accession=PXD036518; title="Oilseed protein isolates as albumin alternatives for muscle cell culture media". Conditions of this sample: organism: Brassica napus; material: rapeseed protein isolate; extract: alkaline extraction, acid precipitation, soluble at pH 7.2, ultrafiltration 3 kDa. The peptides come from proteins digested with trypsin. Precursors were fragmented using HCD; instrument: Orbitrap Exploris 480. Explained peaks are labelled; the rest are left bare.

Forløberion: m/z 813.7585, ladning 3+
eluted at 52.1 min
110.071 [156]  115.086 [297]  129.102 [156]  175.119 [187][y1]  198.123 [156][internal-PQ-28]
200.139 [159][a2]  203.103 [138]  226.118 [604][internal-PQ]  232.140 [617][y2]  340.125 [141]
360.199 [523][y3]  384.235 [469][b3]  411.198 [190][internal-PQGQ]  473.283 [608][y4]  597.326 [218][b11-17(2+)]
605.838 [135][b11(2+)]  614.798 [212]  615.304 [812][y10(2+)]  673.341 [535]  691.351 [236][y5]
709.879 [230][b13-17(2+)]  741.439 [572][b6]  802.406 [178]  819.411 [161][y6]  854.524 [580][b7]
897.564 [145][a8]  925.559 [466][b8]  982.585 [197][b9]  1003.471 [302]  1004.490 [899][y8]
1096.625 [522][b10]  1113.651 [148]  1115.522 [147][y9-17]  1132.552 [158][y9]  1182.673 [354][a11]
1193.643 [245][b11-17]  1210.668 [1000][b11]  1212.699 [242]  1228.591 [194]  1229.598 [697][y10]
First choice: NLRPFLLAGNNPQGQQW(+31.99)LQGR (45%) or NLRPFLIAGNNPQGQQW(+31.99)LQGR (45%)